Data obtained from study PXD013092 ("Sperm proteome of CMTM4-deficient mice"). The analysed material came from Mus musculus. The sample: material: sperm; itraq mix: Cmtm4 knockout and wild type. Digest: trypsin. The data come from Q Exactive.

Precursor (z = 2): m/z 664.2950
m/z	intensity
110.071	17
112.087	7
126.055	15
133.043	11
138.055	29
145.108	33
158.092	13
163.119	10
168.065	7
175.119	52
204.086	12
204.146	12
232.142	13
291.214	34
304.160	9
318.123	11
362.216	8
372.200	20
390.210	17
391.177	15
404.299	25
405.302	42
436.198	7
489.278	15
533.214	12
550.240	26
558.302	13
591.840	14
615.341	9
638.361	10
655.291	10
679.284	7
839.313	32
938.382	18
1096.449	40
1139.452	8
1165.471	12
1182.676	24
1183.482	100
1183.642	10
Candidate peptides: {"[+144.1021]-SGTVC[+57.0215]ENTC[+57.0215]R": "99%"}
PTMs: an iTRAQ 4-plex tag on the N-terminus, carbamidomethylation on C5 and carbamidomethylation on C9 | Calculated monoisotopic mass: 1326.5778 Da | Precursor mass error: -1.8 ppm | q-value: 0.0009 | Protein: Glucosidase 2 subunit beta (Prkcsh, O08795) | Location: 108-117 | Neutral mass: 1326.575 Da | Residues whose order the peaks leave open: G2-T3, T8-C9
Peaks accounted for:
112.087 imm(R-NH3)
133.043 imm(C(cam))
145.108 intact tag
158.092 y1-NH3
175.119 y1
204.146 a1
232.142 b1
318.123 y2-NH3
362.216 a3
372.200 b3-H2O
390.210 b3
436.198 y3
489.278 b4
533.214 y4-NH3
550.240 y4
655.291 precursor-H2O(2+)
679.284 y5
839.313 y6
938.382 y7
1096.449 y9